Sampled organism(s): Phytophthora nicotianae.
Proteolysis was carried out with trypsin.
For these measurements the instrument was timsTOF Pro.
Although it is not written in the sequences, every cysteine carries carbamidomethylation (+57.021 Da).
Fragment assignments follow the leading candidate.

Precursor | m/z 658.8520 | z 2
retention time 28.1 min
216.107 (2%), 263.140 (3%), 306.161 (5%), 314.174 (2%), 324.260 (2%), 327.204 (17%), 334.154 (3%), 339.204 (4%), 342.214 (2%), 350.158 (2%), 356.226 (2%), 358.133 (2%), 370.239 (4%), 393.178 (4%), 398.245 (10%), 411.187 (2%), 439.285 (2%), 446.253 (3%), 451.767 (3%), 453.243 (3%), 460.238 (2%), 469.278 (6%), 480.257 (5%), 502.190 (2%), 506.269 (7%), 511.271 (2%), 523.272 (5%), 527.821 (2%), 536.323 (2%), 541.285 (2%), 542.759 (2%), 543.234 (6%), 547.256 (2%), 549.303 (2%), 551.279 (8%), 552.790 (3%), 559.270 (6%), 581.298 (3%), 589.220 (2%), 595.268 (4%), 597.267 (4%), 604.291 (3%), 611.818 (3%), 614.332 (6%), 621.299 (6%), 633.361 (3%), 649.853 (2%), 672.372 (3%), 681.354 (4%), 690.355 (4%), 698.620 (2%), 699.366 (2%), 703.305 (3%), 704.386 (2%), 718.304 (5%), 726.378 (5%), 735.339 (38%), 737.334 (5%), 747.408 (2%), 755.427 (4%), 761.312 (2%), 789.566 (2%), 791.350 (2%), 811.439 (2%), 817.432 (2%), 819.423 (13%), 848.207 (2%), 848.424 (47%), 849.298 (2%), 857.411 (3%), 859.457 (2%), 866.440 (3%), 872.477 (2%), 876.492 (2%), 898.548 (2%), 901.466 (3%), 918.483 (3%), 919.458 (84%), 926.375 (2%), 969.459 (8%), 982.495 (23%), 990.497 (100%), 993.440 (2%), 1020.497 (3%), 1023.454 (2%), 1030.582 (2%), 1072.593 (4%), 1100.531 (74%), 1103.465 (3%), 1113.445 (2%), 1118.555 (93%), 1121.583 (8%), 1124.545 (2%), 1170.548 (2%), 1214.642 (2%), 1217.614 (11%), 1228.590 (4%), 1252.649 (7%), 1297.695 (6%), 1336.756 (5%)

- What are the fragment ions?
  393.18 (y3 +MDK), 506.27 (y4 +L), 621.30 (y5 +D), 735.34 (y6 +N), 848.42 (y7 +L), 919.46 (y8 +A), 460.24 (y8++), 990.50 (y9 +A), 1118.56 (y10 +Q), 1217.61 (y11 +V), 327.20 (b3 +VVQ), 398.25 (b4 +A), 469.28 (b5 +A), 811.44 (b8 +LND), 718.30 (y6-NH3), 901.47 (y8-H2O), 1100.53 (y10-H2O), 551.28 (y10-NH3++), 649.85 (precursor-H2O++)

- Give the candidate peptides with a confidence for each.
  VVQAALNDLMDK
ID confidence: almost certain
Next best: nothing close

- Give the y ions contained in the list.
  y3, y4, y5, y6, y7, y8, y9, y10 and y11.